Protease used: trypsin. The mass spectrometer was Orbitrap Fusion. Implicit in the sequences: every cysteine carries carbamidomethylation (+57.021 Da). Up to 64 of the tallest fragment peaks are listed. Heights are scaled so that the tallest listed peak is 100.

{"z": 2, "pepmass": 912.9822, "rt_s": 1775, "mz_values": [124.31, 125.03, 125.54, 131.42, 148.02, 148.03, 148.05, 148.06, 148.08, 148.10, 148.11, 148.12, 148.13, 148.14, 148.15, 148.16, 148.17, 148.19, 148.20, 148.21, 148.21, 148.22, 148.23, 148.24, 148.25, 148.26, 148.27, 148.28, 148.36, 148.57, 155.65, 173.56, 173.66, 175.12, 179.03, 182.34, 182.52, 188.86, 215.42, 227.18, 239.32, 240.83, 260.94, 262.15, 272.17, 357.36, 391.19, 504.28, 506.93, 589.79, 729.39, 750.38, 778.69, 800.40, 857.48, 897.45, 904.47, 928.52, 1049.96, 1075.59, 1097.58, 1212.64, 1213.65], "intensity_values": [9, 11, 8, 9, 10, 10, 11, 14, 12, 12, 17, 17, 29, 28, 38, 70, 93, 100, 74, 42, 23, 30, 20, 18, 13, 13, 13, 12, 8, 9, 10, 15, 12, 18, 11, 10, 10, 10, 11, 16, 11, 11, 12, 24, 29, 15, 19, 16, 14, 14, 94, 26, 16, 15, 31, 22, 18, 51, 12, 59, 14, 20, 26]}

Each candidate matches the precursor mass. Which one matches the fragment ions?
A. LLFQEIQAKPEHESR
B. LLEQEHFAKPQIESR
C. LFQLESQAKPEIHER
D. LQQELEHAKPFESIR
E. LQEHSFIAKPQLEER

B, LLEQEHFAKPQIESR. Series b and y, matched ions: 4 for A, 12 for B, 1 for C, 3 for D and 1 for E.

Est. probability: 0.99
Identified fragments:
y1 +R 175.12
y2 +S 262.15
y3 +E 391.19
y4 +I 504.28
y6 +PQ 729.39
y7 +K 857.48
y8 +A 928.52
y9 +F 1075.59
y10 +H 1212.64
b2 +LL 227.18
b6 750.38
b7 +F 897.45
parent-NH3²⁺ 904.47